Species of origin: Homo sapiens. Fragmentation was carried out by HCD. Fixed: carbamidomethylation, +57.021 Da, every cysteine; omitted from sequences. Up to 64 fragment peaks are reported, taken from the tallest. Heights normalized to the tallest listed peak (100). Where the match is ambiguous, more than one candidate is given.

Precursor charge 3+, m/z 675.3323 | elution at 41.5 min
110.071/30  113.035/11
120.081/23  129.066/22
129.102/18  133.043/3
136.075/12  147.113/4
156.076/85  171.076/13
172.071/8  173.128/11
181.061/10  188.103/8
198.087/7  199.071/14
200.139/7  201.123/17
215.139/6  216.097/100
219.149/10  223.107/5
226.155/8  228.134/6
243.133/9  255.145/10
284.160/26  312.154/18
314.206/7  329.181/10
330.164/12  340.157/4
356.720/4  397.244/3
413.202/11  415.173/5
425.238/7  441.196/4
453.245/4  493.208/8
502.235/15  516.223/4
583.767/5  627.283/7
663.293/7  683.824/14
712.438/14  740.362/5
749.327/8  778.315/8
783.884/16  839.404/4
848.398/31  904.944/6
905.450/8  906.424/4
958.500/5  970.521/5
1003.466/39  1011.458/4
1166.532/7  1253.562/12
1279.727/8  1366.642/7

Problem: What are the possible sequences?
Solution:
#1 TNLESILSYPKDFTCVH | 99%

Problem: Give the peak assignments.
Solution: b2 at 216.097, y1 at 156.076, y8 at 1003.466, y14^2 at 848.398, immonium H at 110.071, immonium F at 120.081, b3-NH3 at 312.154, int(SI) at 201.123, y13^2 at 783.884, y8^2 at 502.235, y11^2 at 683.824, b2-NH3 at 199.071, y10 at 1253.562, int(LES) at 330.164, immonium Y at 136.075, int(SI-CO) at 173.128, y2 at 255.145, b3 at 329.181, int(LE) at 243.133, int(PKDFTC) at 749.327, y6 at 778.315, y15^2 iso1 at 905.450, int(PK) at 226.155, a2 at 188.103, b2-H2O at 198.087, y10^2 at 627.283, y9 at 1166.532, y11 at 1366.642, int(NL-CO) at 200.139, y5 at 663.293, int(SIL) at 314.206, int(NL) at 228.134, int(LE-CO) at 215.139, y15^2 at 904.944, y9^2 at 583.767, y3 at 415.173, y12^2 at 740.362, b4-NH3 at 441.196, y14-H2O^2 at 839.404, y4 at 516.223, immonium C(cam) at 133.043

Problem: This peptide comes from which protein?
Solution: Plasma protease C1 inhibitor (SERPING1, P05155), residues 191 to 207.

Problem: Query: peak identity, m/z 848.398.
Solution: At m/z 848.398 the ion is y14^2, which denotes the last 14 residues (ESILSYPKDFTCVH), charge 2+.

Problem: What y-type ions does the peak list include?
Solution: y1, y2, y3, y4, y5, y6, y8, y9, y10, y11, y12, y13, y14 and y15.